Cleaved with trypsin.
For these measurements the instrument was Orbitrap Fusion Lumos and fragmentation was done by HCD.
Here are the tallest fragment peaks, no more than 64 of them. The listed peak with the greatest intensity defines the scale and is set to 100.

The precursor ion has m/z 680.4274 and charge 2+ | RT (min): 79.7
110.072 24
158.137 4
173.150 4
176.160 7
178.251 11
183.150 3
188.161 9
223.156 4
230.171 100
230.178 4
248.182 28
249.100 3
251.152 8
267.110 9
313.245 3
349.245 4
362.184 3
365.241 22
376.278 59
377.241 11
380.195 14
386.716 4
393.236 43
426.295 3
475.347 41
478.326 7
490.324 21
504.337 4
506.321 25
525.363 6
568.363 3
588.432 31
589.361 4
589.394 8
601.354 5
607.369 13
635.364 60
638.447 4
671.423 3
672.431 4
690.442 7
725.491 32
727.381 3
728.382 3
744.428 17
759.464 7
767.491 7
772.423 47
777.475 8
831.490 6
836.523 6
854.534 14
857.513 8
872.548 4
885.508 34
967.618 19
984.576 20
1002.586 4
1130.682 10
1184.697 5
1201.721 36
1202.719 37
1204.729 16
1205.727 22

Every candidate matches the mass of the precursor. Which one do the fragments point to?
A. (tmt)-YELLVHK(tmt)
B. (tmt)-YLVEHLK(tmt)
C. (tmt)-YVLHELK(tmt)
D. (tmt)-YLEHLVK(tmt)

Answer D: (tmt)-YLEHLVK(tmt). Matched b and y ions stand at 6 for A, 6 for B, 4 for C and 13 for D.

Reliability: 0.99
Marked peaks: {"y1+": 376.278, "y2+": 475.347, "y3+": 588.432, "y4+": 725.491, "y5+": 854.534, "y6+": 967.618, "b1+": 393.236, "b2+": 506.321, "b3+": 635.364, "b4+": 772.423, "b4++": 386.716, "b5+": 885.508, "b6+": 984.576, "y5-H2O+": 836.523, "a1+": 365.241, "a2+": 478.326, "a3+": 607.369, "a4+": 744.428, "a5+": 857.513, "precursor-H2O++": 671.423, "internal HL-CO": 223.156, "internal EH-H2O": 249.100, "internal HL": 251.152, "internal EH": 267.110, "internal LEH-H2O": 362.184, "internal LEH": 380.195, "imm. H": 110.072, "tag ion": 230.171}